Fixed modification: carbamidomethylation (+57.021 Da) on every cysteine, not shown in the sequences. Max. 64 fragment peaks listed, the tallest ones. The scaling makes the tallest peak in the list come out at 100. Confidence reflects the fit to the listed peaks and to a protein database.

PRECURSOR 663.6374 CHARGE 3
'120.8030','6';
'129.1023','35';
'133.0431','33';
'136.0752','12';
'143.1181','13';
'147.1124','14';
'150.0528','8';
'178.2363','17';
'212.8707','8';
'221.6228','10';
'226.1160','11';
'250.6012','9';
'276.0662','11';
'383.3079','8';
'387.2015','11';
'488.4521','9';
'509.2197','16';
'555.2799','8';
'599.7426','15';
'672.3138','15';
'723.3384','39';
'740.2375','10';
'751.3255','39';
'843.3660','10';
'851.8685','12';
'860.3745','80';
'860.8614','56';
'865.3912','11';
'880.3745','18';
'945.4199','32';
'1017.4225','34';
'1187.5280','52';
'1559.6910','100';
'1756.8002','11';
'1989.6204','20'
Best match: VGLCDTGVGLHESSSDNNK - very high, 99%
Monoisotopic mass: 1987.8905 Da; Backbone bonds with an ion: 9 of 18; Order taken from the database: G2-L3, D5-T6, G7-V8, G9-L10, S13-N18
Identified fragments: 147.1124 is y(1) | 751.3255 is y(7) | 880.3745 is y(8) | 1017.4225 is y(9) | 509.2197 is y(9) 2+ | 1187.5280 is y(11) | 672.3138 is y(13) 2+ | 1559.6910 is y(15) | 860.3745 is y(16) 2+ | 945.4199 is y(18) 2+ | 555.2799 is b(11) 2+ | 851.8685 is y(16)-NH3 2+ | 129.1023 is a(2) | 276.0662 is int(CD) | 133.0431 is Imm-C(cam)

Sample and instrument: The study covers Spodoptera frugiperda and Trichoplusia ni. Digest: trypsin. The software merged each recognised isotope cluster into one peak at charge 1.